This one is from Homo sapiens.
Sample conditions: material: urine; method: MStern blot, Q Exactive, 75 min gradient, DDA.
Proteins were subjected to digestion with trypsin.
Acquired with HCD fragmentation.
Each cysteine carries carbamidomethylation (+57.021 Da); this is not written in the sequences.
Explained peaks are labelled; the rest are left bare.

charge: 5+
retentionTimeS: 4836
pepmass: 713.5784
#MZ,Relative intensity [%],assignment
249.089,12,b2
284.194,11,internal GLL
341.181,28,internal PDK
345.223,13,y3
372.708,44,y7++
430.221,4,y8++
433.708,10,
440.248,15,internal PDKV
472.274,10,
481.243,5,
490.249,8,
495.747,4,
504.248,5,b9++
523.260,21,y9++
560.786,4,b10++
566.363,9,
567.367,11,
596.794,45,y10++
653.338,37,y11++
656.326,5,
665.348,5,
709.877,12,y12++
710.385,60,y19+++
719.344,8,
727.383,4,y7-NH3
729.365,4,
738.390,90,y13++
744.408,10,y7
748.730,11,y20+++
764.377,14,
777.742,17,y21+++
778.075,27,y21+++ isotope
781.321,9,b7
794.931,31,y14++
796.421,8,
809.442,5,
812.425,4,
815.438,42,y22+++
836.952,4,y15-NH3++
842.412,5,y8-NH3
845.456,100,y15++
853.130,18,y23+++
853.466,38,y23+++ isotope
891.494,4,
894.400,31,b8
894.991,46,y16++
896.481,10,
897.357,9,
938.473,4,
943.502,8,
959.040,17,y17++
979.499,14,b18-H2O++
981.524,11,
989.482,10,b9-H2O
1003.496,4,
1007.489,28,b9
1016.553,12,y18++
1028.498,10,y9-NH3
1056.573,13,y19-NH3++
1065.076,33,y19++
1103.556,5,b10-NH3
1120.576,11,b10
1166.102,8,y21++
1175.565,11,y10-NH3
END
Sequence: M(ox)TMDKTGLLLLSDPDKVTIGLLFWDGRGEGLR
Chance of being right: 75%
Could also be: MTM(ox)DKTGLLLLSDPDKVTIGLLFWDGRGEGLR, 25%
Too few site-determining ions to place the modification firmly.
Protein: Inter-alpha-trypsin inhibitor heavy chain H4 (ITIH4, Q14624); Species: Homo sapiens; Precursor neutral mass: 3562.856 Da